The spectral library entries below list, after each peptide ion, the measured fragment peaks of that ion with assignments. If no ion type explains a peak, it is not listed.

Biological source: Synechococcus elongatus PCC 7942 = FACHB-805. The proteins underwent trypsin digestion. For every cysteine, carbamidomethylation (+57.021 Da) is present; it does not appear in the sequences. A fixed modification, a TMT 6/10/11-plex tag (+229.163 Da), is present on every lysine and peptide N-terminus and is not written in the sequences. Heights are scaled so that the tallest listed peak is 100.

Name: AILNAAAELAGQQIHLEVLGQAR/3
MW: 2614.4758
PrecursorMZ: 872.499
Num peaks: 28
110.072 83 imm H
175.119 42 y(1)
186.087 21 int. NA
201.087 26 int. AE
230.170 83 cleaved tag
251.150 26 int. IH
257.125 21 int. QQ
301.207 40 b(1)
414.292 45 b(2)
431.236 31 y(4)
492.290 26 int. QIHL
527.376 33 b(3)
544.320 25 y(5)
641.418 61 b(4)
643.389 36 y(6)
712.456 71 b(5)
772.431 67 y(7)
783.493 72 b(6)
854.530 55 b(7)
885.515 77 y(8)
983.573 100 b(8)
1022.575 96 y(9)
1096.661 30 b(9)
1135.660 37 y(10)
1167.696 21 b(10)
1263.718 24 y(11)
1448.797 32 y(13)
1519.833 23 y(14)
Certainty: secure, 99%

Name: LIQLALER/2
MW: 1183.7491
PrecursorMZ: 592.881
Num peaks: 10
112.087 8 imm R-17
158.093 17 y(1)-17
175.119 73 y(1)
230.170 100 cleaved tag
315.260 10 a(1)
343.255 16 b(1)
456.338 11 b(2)
584.398 18 b(3)
697.482 10 b(4)
768.518 13 b(5)
Certainty: secure, 99%

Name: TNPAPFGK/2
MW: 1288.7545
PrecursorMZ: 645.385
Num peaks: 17
230.170 100 cleaved tag
303.223 11 a(1)
331.218 28 b(1)
376.276 12 y(1)
417.266 13 a(2)
427.249 6 b(2)-18
433.297 17 y(2)
445.261 46 b(2)
542.314 13 b(3)
580.364 6 y(3)
585.356 19 a(4)
613.351 31 b(4)
636.870 6 prec-17^2
677.419 84 y(4)
748.454 10 y(5)
845.509 39 y(6)
959.553 10 y(7)
Certainty: secure, 99%